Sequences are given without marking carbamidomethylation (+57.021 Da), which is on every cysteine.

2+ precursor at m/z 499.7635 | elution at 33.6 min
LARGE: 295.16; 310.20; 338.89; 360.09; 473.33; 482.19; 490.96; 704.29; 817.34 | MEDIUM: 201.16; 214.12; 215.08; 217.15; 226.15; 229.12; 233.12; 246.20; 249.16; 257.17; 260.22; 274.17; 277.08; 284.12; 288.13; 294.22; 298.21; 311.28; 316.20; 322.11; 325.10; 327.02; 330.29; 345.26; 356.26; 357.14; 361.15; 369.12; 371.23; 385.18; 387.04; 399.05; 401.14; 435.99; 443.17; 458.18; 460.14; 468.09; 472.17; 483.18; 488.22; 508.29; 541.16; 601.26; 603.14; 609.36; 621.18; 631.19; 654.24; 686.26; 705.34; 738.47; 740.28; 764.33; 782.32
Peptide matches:
* TDKPVYLY (95%)
Elemental formula: C48H71N9O14 | Bonds covered: 5 of 7 | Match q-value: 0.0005 | Neutral mass: 997.512 Da | Specificity: one end was not made by the enzyme | Order taken from the database: T1-D2, P4-V5
Ions assigned: 217.15 (b2), 277.08 (y2-H2O), 295.16 (y2), 345.26 (b3), 458.18 (y3), 490.96 (precursor-H2O^2), 541.16 (b5), 654.24 (y5), 686.26 (b6-H2O), 704.29 (b6), 705.34 (b6 iso1), 782.32 (y6), 817.34 (b7)

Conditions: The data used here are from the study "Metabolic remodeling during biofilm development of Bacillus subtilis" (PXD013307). Derived from Bacillus subtilis subsp. subtilis NCIB 3610 = ATCC 6051 = DSM 10. The sample: strain: NCIB 3610; material: pellicle biofilm cells; time: 32 h. Proteins were subjected to digestion with trypsin. These are HCD spectra. MS2 resolution: low (0.5 m/z tolerance).